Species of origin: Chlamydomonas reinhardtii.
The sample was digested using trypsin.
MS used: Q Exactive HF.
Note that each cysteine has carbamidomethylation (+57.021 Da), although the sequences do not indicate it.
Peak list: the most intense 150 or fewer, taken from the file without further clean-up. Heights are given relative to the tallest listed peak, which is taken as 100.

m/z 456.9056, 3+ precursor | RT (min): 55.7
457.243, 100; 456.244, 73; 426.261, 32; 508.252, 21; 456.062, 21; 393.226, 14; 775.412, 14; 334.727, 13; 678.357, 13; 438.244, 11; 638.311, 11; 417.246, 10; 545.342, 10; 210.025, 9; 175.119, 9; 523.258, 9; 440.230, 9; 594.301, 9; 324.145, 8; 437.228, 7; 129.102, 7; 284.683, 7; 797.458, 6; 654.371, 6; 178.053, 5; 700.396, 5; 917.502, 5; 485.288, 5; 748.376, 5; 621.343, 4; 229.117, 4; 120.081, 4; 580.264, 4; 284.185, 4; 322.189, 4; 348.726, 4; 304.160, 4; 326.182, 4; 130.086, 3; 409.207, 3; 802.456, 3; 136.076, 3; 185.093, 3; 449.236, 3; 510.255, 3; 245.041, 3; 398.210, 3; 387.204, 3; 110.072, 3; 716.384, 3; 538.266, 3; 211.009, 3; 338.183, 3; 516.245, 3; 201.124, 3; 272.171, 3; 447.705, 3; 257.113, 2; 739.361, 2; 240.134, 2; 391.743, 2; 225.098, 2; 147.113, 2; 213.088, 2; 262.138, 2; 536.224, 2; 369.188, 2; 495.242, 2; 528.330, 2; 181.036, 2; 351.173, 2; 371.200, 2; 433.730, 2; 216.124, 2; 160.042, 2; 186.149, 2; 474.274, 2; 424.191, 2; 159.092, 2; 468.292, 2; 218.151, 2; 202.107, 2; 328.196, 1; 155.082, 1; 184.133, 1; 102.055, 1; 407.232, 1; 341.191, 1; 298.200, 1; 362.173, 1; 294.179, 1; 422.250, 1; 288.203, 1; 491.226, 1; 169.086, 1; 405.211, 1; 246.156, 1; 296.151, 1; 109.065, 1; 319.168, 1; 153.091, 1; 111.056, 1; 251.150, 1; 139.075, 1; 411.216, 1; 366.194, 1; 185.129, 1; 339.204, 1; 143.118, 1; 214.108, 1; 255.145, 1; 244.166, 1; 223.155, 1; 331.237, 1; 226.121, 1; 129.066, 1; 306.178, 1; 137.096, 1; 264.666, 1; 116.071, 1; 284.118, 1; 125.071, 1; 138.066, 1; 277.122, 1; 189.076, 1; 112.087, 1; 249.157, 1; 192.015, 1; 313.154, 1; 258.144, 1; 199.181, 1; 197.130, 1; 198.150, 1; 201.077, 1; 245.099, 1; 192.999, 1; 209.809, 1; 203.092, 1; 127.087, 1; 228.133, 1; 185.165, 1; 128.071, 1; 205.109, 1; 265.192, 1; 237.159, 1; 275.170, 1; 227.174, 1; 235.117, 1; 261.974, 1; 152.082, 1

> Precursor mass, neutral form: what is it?
1367.695 Da. Working: subtract the proton mass 1.00728 from the m/z, then multiply by 3.

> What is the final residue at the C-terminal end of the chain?
R, arginine.

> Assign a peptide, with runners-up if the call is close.
VNTHAAPGLDAFR, 0.99

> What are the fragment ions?
* 175.12 = y(1)
* 322.19 = y(2)
* 393.23 = y(3)
* 508.25 = y(4)
* 621.34 = y(5)
* 678.36 = y(6)
* 775.41 = y(7)
* 523.26 = b(5)
* 262.14 = b(5)(2+)
* 594.30 = b(6)
* 748.38 = b(8)
* 491.23 = y(4)-NH3
* 226.12 = internal APG
* 240.13 = internal AAP
* 339.20 = internal APGL
* 110.07 = H immonium
* 112.09 = R-NH3 immonium
* 120.08 = F immonium